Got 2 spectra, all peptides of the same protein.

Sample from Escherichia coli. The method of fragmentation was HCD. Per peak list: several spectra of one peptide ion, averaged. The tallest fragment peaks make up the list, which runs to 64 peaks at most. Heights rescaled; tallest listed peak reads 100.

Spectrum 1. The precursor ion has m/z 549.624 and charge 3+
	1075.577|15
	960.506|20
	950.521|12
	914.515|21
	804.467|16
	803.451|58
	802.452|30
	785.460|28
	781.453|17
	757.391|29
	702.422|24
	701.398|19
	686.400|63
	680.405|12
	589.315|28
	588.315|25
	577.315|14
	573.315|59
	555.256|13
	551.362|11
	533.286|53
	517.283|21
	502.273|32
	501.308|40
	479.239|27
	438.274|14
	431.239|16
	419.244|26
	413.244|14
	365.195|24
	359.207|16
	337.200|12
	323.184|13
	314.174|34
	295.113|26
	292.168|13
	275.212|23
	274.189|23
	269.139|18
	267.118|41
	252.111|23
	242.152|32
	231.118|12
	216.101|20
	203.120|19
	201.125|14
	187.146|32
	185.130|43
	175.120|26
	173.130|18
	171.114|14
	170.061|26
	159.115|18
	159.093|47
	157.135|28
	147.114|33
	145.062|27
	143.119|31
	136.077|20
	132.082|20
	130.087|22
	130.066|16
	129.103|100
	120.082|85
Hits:
* WEQKFFTELYKK | 99%
Ions assigned: 147.114: y1; 275.212: y2; 438.274: y3; 551.362: y4; 680.405: y5; 781.453: y6; 1075.577: y8; 129.103: y1-H2O; 130.087: y1-NH3; 555.256: b4-NH3; 120.082: imm(F); 136.077: imm(Y); 159.093: imm(W)

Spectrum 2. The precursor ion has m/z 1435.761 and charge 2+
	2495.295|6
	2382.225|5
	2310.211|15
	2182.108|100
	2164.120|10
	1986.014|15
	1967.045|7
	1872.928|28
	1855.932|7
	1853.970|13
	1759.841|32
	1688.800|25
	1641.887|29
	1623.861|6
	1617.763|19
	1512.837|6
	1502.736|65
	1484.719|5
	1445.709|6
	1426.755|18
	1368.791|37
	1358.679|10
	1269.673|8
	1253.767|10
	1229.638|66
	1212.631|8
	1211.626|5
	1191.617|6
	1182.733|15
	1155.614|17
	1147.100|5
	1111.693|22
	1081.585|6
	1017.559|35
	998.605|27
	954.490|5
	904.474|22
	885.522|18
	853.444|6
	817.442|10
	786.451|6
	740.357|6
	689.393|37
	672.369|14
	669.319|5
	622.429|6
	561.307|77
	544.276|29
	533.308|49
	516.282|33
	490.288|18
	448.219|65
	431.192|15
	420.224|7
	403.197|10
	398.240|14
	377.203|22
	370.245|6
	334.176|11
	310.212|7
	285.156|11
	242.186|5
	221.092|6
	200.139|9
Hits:
* YGLNIKPVILAADGSEPDLSQQALTEK | 99%
Ions assigned: 377.203: y3; 490.288: y4; 817.442: y7; 904.474: y8; 1017.559: y9; 1229.638: y11; 1358.679: y12; 1445.709: y13; 1502.736: y14; 1617.763: y15; 1688.800: y16; 1759.841: y17; 1872.928: y18; 1986.014: y19; 221.092: b2; 334.176: b3; 448.219: b4; 561.307: b5; 689.393: b6; 786.451: b7; 885.522: b8; 998.605: b9; 1111.693: b10; 1182.733: b11; 1253.767: b12; 1368.791: b13; 1512.837: b15; 1641.887: b16; 1853.970: b18; 1967.045: b19; 2310.211: b22; 1155.614: b22²⁺; 1211.626: y11-H2O; 1484.719: y14-H2O; 431.192: b4-NH3; 544.276: b5-NH3; 672.369: b6-NH3; 1623.861: b16-H2O; 2164.120: b21-H2O; 1147.100: b22-NH3²⁺; 420.224: a4; 533.308: a5; 1426.755: p-H2O²⁺; 242.186: int(IK); 285.156: int(GLN); 310.212: int(PVI); 398.240: int(GLNI); 669.319: int(PDLSQQ)

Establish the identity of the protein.
Leucine--tRNA ligase (leuS, P07813).

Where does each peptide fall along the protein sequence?
WEQKFFTELYKK (135-146), YGLNIKPVILAADGSEPDLSQQALTEK (352-378).

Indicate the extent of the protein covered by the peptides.
Coverage = 39/860 residues = 5%.